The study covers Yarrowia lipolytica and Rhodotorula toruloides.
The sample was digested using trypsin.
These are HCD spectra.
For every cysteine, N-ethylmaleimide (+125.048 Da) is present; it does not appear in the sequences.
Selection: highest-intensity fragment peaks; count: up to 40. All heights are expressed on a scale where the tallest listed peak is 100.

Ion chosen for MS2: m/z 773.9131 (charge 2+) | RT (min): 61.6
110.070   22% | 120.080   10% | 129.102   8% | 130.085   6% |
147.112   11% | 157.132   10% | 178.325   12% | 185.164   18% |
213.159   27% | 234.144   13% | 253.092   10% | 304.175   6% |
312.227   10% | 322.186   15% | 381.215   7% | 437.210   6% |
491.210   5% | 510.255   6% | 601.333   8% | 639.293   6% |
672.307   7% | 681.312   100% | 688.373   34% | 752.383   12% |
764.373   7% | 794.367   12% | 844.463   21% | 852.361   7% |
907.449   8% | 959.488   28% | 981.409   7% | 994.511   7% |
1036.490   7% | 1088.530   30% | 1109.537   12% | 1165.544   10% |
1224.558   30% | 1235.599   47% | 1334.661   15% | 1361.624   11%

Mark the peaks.
1235.599,y12
688.373,y7
1088.530,y11
959.488,y10
213.159,b2
844.463,y9
185.164,a2
1334.661,y13
120.080,imm. F
312.227,b3
491.210,internal-VFED

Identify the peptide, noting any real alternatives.
VLVFEDGVSGVQAAR, probability 0.99
Probably co-isolated: AIHDDEILEEFSK (2+), giving y1 147.112, y2 234.144, b3 322.186, y3 381.215, b4 437.210, y4 510.255, y5 639.293, y6 752.383, b7 794.367, b8 907.449, y8 994.511, b9 1036.490, y9 1109.537, y10 1224.558, y11 1361.624